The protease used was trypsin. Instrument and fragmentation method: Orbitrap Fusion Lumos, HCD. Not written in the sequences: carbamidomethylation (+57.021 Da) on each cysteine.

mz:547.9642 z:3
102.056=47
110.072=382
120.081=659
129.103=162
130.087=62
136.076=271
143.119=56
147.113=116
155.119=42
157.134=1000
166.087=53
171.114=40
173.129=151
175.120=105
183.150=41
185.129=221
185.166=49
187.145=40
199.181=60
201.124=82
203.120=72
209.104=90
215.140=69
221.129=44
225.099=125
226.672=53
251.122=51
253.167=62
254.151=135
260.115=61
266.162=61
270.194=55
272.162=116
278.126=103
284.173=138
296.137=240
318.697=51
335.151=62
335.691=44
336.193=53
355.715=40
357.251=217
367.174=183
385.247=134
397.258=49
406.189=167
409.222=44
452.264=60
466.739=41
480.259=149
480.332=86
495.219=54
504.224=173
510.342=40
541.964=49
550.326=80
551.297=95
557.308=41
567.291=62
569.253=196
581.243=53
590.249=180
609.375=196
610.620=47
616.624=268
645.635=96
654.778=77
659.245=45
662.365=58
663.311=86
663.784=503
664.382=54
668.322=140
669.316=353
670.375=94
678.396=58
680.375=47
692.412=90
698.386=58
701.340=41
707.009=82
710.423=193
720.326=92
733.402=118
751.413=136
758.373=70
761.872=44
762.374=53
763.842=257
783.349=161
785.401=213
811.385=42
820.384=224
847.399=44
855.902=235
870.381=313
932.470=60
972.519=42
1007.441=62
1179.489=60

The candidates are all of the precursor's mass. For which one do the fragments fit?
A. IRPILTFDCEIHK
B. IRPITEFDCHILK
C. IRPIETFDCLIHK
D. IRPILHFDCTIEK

The peptide is IRPIETFDCLIHK (C). Match counts for b and y ions: 5 for A, 13 for B, 15 for C and 3 for D.

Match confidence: 0.99
Peak assignments: 102.056 (immonium E), 110.072 (immonium H), 120.081 (immonium F), 129.103 (y(1)-H2O+), 130.087 (y(1)-NH3+), 147.113 (y(1)+), 175.120 (b(3)-H2O++), 253.167 (b(2)-NH3+), 266.162 (y(2)-H2O+), 270.194 (b(2)+), 284.173 (y(2)+), 335.691 (y(5)++), 355.715 (b(6)++), 397.258 (y(3)+), 466.739 (y(7)++), 480.332 (b(4)+), 510.342 (y(4)+), 541.964 (parent-H2O+++), 609.375 (b(5)+), 670.375 (y(5)+), 692.412 (b(6)-H2O+), 710.423 (b(6)+), 785.401 (y(6)+), 932.470 (y(7)+), 972.519 (b(8)+)